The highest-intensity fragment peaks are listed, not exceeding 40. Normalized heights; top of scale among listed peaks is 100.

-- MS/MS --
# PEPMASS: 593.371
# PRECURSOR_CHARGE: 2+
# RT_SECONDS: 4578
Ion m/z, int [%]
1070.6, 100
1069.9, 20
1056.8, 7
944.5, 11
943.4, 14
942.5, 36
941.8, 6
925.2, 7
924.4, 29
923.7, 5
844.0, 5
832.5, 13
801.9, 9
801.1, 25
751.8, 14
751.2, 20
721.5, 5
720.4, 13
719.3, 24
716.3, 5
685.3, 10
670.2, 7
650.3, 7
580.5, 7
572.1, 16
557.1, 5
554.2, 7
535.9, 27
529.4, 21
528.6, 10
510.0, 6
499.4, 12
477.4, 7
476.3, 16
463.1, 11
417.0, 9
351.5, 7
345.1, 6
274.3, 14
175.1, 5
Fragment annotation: 572.1 = b5+, 685.3 = b6+, 942.5 = b9+, 1070.6 = b10+, 535.9 = b10++, 554.2 = b5-H2O+, 924.4 = b9-H2O+ or y9-NH3+, 943.4 = b9+ 13C
Match: MLITILGTVKP
Certainty: firm
PTMs: none
Molecular formula: C55H100N12O14S
Monoisotopic mass: 1184.7203 Da
Backbone bonds with an ion: 4 of 10
From protein: Galectin-3 (LGALS3, P17931)
Residues: 130-140
Species: Homo sapiens
Peptide ends: one end was not made by the enzyme
Residues the ladder does not order: M1-I5, G7-V9

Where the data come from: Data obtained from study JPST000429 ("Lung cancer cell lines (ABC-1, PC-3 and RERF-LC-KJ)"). Sample from Homo sapiens. Sample conditions: strain: ABC-1; material: cells; health: lung adenocarcinoma. Digestion: trypsin. These are CID spectra acquired on LTQ Orbitrap. MS2 resolution: low (0.5 m/z tolerance).